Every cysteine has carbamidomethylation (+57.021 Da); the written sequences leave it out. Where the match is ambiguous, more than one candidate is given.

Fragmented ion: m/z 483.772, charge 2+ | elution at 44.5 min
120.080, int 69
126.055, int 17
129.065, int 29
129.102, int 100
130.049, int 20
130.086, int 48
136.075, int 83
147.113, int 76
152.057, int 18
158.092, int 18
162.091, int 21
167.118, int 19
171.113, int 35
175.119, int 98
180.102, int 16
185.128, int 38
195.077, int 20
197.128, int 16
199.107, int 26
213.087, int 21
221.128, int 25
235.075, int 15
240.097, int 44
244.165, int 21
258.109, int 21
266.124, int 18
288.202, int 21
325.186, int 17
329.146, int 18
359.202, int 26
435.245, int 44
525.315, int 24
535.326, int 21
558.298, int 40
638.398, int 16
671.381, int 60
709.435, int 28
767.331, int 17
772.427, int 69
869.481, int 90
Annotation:
158.09  y_1-NH3+
167.12  a_2+
175.12  y_1+
359.20  y_3+
435.25  y_8++
558.30  y_5+
671.38  y_6+
772.43  y_7+
869.48  y_8+
Leading candidate: PPTLAQPSR
Estimated confidence: confident, 99%
Not ruled out: none
Elemental formula: C42H71N13O13
Explained intensity: 33%
Bonds covered: 6 of 8
Source protein: STE20-like serine/threonine-protein kinase (SLK, Q9H2G2)
Protein's organism: Homo sapiens
Neutral mass: 965.529 Da
Termini: one end was not made by the enzyme

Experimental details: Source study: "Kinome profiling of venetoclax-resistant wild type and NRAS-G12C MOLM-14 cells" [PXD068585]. Species: Homo sapiens. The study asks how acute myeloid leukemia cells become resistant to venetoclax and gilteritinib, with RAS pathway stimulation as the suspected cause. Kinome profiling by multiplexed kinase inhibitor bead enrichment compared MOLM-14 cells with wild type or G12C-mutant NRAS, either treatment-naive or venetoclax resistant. Experimental condition: strain: MOLM-14; material: cells; genotype: NRAS G12C; extract: multiplexed kinase inhibitor bead enrichment. Protein digestion was performed with trypsin. Instrument used: Q Exactive HF. Fragmentation used: HCD.